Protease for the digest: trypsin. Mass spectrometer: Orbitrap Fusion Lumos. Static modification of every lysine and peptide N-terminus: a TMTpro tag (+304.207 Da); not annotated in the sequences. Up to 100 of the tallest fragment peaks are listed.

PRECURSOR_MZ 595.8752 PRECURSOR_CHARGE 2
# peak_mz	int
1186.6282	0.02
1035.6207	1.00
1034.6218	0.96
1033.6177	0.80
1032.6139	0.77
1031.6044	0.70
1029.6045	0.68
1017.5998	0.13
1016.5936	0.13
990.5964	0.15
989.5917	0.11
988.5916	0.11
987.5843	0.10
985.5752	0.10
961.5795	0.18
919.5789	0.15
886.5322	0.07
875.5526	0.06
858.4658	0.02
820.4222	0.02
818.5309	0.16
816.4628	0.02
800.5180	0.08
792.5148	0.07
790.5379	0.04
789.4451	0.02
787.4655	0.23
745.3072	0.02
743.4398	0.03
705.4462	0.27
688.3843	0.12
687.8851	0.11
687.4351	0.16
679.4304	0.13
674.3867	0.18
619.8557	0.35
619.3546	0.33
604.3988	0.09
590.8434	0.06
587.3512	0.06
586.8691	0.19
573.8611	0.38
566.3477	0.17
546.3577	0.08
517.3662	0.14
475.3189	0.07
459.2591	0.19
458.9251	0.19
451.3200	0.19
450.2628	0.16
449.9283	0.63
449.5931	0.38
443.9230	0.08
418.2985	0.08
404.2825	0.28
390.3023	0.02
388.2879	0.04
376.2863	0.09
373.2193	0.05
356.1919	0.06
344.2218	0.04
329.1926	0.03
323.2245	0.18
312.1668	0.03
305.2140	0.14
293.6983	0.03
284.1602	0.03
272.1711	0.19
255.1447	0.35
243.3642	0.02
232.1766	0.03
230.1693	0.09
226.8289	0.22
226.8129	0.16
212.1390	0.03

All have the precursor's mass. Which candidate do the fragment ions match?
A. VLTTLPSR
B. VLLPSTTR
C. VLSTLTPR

Answer: C

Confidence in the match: 99%
Interpreted peaks:
- y2, 272.1711
- y3, 373.2193
- y5, 587.3512
- y6, 674.3867
- y7, 787.4655
- b1, 404.2825
- b2, 517.3662
- b3, 604.3988
- b4, 705.4462
- b5, 818.5309
- b6, 919.5789
- y2-NH3, 255.1447
- y3-NH3, 356.1919
- b4-H2O, 687.4351
- b5-H2O, 800.5180
- a1, 376.2863
- a5, 790.5379
- parent-H2O^2, 586.8691
- cleaved tag, 305.2140